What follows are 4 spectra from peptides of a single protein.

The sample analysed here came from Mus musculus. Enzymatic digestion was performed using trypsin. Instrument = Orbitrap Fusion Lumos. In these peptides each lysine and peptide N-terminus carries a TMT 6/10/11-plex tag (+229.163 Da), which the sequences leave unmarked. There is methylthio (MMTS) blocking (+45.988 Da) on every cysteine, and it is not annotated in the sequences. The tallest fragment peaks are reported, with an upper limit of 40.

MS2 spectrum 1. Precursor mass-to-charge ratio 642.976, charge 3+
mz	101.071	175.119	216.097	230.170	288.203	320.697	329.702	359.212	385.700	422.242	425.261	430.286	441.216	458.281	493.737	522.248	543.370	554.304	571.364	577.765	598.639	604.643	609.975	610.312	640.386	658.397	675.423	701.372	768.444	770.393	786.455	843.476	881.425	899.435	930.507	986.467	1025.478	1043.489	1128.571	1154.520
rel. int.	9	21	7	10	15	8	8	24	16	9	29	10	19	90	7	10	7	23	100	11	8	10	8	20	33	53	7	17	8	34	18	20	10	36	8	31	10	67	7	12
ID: EVLSQGSES(ph)FEHIR [0.99]
Annotation: [(175.12, "y1 +R"), (288.20, "y2 +I"), (425.26, "y3 +H"), (554.30, "y4 +E"), (701.37, "y5 +F"), (359.21, "b1 +E"), (458.28, "b2 +V"), (571.36, "b3 +L"), (658.40, "b4 +S"), (786.46, "b5 +Q"), (843.48, "b6 +G"), (930.51, "b7 +S"), (770.39, "y6-H3PO4"), (385.70, "y6-H3PO4 2+"), (899.44, "y7-H3PO4"), (986.47, "y8-H3PO4"), (493.74, "y8-H3PO4 2+"), (1043.49, "y9-H3PO4"), (522.25, "y9-H3PO4 2+"), (640.39, "b4-H2O"), (768.44, "b5-H2O"), (1128.57, "b9-H3PO4"), (430.29, "a2"), (543.37, "a3"), (610.31, "p-H3PO4 3+"), (216.10, "SQ internal"), (101.07, "immonium Q"), (230.17, "cleaved tag")]

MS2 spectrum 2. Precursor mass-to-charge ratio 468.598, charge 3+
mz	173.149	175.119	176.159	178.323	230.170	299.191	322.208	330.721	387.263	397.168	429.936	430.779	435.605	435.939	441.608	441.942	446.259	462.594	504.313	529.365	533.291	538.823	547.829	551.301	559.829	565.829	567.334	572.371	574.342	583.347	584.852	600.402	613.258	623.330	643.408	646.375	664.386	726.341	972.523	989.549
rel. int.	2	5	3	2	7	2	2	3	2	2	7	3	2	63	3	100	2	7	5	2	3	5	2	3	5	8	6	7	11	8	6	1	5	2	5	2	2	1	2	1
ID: S(ph)FSLAGKR [0.99]
Annotation: [(175.12, "y1 +R"), (330.72, "y4 2+ +AGK"), (387.26, "y5 2+ +L"), (430.78, "y6 2+ +S"), (504.31, "y7 2+ +F"), (397.17, "b1 +S(ph)"), (572.37, "y3-NH3"), (643.41, "y4-NH3"), (322.21, "y4-NH3 2+"), (446.26, "b2-H3PO4"), (533.29, "b3-H3PO4"), (613.26, "b3-H2O"), (646.38, "b4-H3PO4"), (726.34, "b4-H2O"), (435.94, "p-H3PO4 3+"), (462.59, "p-H2O 3+"), (230.17, "cleaved tag")]

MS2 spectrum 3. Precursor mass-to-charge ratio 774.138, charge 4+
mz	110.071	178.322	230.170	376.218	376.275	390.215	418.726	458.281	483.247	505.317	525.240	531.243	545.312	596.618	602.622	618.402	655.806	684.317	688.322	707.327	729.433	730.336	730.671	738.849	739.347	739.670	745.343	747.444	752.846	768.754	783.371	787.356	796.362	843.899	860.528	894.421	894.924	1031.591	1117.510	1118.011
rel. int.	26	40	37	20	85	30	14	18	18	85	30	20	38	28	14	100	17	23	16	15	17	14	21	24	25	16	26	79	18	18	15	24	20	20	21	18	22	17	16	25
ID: VESPHGEETDGHSLTQEGNLELEK [0.99]
Annotation: [(376.28, "y1 +K"), (505.32, "y2 +E"), (618.40, "y3 +L"), (747.44, "y4 +E"), (860.53, "y5 +L"), (1031.59, "y7 +GN"), (458.28, "b2 +VE"), (545.31, "b3 +S"), (390.22, "b5 2+ +PH"), (418.73, "b6 2+ +G"), (483.25, "b7 2+ +E"), (655.81, "b10 2+ +ETD"), (684.32, "b11 2+ +G"), (752.85, "b12 2+ +H"), (796.36, "b13 2+ +S"), (531.24, "b13 3+"), (602.62, "b15 3+ +LT"), (688.32, "b17 3+ +QE"), (707.33, "b18 3+ +G"), (1117.51, "b19 2+ +N"), (745.34, "b19 3+"), (729.43, "y4-H2O"), (787.36, "b13-H2O 2+"), (843.90, "b14-H2O 2+"), (894.42, "b15-H2O 2+"), (110.07, "immonium H"), (230.17, "cleaved tag"), (894.92, "b15-H2O 2+ 13C"), (1118.01, "b19 2+ 13C")]

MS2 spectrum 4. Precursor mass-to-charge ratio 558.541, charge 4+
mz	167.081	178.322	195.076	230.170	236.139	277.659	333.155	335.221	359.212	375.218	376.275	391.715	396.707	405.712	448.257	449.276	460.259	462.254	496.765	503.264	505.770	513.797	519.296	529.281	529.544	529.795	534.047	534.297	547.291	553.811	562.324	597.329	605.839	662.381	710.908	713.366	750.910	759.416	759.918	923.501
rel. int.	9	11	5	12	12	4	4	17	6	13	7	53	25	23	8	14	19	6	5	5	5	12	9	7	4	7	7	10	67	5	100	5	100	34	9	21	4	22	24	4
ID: ETSPS(ph)PLSPEVEHRK [0.95]
Annotation: [(376.28, "y1 +K"), (335.22, "y3 2+ +HR"), (449.28, "y5 2+ +VE"), (513.80, "y6 2+ +E"), (562.32, "y7 2+ +P"), (375.22, "y7 3+"), (605.84, "y8 2+ +S"), (662.38, "y9 2+ +L"), (710.91, "y10 2+ +P"), (359.21, "b1 +E"), (460.26, "b2 +T"), (547.29, "b3 +S"), (553.81, "y7-NH3 2+"), (597.33, "y8-NH3 2+"), (529.28, "b3-H2O"), (713.37, "b5-H3PO4"), (923.50, "b7-H3PO4"), (519.30, "a3"), (534.05, "p-H3PO4 4+"), (230.17, "cleaved tag"), (534.30, "p-H3PO4 4+ 13C")]

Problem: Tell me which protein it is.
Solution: Cardiomyopathy-associated protein 5 (Cmya5, Q70KF4).